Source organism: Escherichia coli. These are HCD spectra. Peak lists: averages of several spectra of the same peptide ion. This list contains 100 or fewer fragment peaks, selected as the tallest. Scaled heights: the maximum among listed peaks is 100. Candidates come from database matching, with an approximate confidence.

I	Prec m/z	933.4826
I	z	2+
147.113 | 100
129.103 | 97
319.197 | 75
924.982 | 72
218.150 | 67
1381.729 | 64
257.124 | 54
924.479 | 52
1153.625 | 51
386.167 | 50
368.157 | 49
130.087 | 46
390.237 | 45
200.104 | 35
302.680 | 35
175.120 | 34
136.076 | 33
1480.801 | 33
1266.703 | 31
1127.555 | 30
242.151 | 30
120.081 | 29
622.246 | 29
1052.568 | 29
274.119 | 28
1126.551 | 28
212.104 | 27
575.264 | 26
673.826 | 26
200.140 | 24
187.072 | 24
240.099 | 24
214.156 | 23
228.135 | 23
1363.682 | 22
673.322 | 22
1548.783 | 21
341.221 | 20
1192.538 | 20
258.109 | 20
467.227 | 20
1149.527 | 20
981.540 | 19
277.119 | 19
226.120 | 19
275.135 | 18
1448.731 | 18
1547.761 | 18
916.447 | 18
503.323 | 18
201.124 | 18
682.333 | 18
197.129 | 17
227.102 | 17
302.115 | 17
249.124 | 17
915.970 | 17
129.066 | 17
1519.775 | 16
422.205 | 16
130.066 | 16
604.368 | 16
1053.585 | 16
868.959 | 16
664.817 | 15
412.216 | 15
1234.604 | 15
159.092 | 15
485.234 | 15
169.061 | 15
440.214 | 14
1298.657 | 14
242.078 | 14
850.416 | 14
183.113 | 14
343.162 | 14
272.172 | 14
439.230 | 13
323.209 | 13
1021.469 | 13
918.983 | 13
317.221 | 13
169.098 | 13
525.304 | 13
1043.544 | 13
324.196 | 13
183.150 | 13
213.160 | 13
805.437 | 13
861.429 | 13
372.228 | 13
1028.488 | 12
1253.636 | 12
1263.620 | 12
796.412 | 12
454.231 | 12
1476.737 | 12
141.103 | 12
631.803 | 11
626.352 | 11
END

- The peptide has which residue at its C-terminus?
  Lysine, K.

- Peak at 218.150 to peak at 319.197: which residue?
  The residue mass of threonine (T) is 101.048, which matches the gap of 101.047.

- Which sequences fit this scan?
  EGAQVDLTANQLTLATAK + a sodium ion in place of a proton (+21.982 Da) (site open), 99%

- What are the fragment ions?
  147.113 y1, 218.150 y2, 319.197 y3, 390.237 y4, 503.323 y5, 604.368 y6, 1381.729 y13, 1480.801 y14, 868.959 y17++, 187.072 b2, 258.109 b3, 386.167 b4, 485.234 b5, 622.246 b6, 1021.469 b10, 1149.527 b11, 1476.737 b14, 1547.761 b15, 129.103 y1-H2O, 130.087 y1-NH3, 200.140 y2-H2O, 201.124 y2-NH3, 372.228 y4-H2O, 796.412 y15-NH3++, 169.061 b2-H2O, 240.099 b3-H2O, 368.157 b4-H2O, 467.227 b5-H2O, 1448.731 a14, 1519.775 a15, 924.479 parent-H2O++, 924.982 parent-NH3++, 257.124 internal GAQ, 1548.783 b15 isotope

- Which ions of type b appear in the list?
  b2, b3, b4, b5, b6, b10, b11, b14 and b15.